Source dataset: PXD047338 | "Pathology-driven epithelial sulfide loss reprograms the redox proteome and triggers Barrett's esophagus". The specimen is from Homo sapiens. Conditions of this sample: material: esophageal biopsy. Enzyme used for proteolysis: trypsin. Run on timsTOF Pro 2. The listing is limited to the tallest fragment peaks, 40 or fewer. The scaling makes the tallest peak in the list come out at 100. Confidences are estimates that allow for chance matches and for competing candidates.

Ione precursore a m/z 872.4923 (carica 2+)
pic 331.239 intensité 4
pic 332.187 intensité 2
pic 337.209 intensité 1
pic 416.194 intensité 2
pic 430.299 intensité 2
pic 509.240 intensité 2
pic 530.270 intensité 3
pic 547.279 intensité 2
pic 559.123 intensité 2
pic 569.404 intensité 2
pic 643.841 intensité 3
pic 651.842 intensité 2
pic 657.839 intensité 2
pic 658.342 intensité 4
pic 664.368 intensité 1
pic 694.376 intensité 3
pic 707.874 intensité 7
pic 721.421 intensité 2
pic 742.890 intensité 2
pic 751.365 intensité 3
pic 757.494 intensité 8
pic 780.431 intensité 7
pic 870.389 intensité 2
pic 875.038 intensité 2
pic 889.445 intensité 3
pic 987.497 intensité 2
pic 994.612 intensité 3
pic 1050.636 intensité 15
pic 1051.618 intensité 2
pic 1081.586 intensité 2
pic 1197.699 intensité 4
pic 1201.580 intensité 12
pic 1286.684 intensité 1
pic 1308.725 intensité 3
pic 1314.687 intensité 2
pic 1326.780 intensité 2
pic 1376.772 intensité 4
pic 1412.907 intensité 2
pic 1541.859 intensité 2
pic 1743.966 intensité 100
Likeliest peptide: ALFSQFGHVVDIVALK (near certain)
Modifications: none | Calculated mass: 1742.9719 Da | Matched intensity: 76% | Cleavages seen: 9 of 15 | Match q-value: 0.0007 | Taxon: Homo sapiens | Order taken from the database: A1-L2, F3-Q5, H8-V9, V10-D11, L15-K16
Interpreted peaks: y3 = 331.239, y4 = 430.299, b5-NH3 = 530.270, b5 = 547.279, b12²⁺ = 657.839, b14²⁺ = 742.890, b7 = 751.365, y7 = 757.494, y14²⁺ = 780.431, b9 = 987.497, y10 = 1050.636, y11 = 1197.699, b11 = 1201.580, a12 = 1286.684, y12-NH3 = 1308.725, b12 = 1314.687, y14-H2O = 1541.859, prec = 1743.966